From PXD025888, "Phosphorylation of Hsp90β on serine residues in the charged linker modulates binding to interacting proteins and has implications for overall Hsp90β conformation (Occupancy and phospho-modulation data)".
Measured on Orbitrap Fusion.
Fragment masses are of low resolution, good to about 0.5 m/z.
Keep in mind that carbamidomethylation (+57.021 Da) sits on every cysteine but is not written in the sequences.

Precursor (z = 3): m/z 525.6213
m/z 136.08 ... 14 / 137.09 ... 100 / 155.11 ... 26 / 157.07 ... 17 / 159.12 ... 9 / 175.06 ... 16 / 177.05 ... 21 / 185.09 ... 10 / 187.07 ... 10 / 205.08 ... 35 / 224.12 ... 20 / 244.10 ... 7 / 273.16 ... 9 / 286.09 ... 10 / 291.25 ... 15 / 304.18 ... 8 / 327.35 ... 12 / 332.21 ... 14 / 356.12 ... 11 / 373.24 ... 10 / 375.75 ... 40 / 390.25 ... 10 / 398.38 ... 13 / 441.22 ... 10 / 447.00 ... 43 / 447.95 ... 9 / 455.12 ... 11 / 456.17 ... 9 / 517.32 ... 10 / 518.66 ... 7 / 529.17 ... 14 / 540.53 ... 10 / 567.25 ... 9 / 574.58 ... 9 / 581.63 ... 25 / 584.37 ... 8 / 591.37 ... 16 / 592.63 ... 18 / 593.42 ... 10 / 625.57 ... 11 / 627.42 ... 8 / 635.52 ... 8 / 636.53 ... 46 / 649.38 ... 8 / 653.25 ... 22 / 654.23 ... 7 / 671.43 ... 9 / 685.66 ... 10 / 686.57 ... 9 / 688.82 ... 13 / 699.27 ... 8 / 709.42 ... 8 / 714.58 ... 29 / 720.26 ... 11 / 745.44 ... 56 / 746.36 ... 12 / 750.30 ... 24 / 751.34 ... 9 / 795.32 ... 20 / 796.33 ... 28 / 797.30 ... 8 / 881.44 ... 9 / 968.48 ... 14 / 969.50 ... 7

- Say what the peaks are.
  137.09: y1-H2O; 155.11: y1; 177.05: a2; 187.07: b2-H2O; 205.08: b2; 291.25: y2; 304.18: b3; 390.25: y3; 441.22: y7++; 636.53: y11++; 714.58: y13++; 745.44: y6; 746.36: y6 isotope; 968.48: y8; 969.50: y8 isotope

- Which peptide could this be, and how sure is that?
  FGVSSESK(+8.01)PEEVK(+8.01)K(+8.01)
Posterior probability: 0.99
Other possibilities: none

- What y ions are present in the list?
  y1, y2, y3, y6, y7, y8, y11 and y13.

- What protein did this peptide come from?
  Nuclear pore complex protein Nup153 (NUP153, P49790), residues 961 to 974.

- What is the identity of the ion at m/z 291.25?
  For m/z 291.25, the assignment is y2: the last 2 residues (KK), charge 1+.